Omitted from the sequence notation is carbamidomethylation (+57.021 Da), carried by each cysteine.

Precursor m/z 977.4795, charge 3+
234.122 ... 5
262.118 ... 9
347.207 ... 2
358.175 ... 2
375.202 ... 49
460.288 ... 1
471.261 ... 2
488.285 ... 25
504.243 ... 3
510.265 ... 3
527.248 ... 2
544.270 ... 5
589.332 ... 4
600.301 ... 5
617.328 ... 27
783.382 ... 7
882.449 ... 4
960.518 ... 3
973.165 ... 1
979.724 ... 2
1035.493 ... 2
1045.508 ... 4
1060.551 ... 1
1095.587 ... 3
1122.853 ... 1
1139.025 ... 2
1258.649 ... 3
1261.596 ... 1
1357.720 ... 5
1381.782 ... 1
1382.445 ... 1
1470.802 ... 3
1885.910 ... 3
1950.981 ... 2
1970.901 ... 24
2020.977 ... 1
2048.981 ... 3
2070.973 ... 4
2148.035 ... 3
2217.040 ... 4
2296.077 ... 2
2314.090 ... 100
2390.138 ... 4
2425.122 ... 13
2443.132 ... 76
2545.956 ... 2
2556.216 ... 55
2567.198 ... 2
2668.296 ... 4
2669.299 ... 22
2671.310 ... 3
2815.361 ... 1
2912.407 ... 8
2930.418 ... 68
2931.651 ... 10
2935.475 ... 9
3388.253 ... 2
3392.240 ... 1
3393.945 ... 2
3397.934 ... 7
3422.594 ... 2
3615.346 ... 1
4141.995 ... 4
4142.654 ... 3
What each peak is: 234.12: a2; 262.12: b2; 347.21: y3; 358.18: b3-NH3; 375.20: b3; 460.29: a4; 471.26: b4-NH3; 488.29: b4; 510.27: y4; 589.33: a5; 600.30: b5-NH3; 617.33: b5; 783.38: y6; 882.45: y7; 960.52: b8; 1035.49: y17²⁺; 1045.51: y8; 1885.91: b16; 1970.90: y16; 2020.98: a17; 2048.98: b17; 2148.04: b18; 2217.04: y18; 2296.08: y19-H2O; 2314.09: y19; 2425.12: y20-H2O; 2443.13: y20; 2556.22: y21; 2567.20: b21-NH3; 2669.30: y22; 2930.42: parent
Best candidate: NFLIEPFVPHSQAEEFYVCIYATR
Estimated probability: 99%
Lower-ranked matches: none in contention
Mods: only the fixed ones
Molecular formula: C137H196N32O38S
Theoretical neutral mass: 2929.4109 Da
Cleavages seen: 12 of 23
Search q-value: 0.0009
Protein: ATP-citrate synthase (Acly, Q91V92)
Location: 104-127
Measured neutral mass: 2929.417 Da

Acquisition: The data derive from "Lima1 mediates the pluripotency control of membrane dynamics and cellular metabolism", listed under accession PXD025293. Taxonomy: Mus musculus. Proximity-biotinylated lysates (1 mg) digested with LysC/trypsin; biotinylated peptides enriched with anti-biotin antibody beads; C18 Stage tips; nanoElute C18 90 min gradient; timsTOF Pro positive mode PASEF. Recorded for this sample: treatment: proximity-dependent biotinylation of Lima1 interactors; extract: anti-biotin antibody enrichment of biotinylated peptides. The digest was prepared with trypsin. The measurements were made on timsTOF Pro. Fragments with a clear isotope pattern were recalculated as singly charged ions.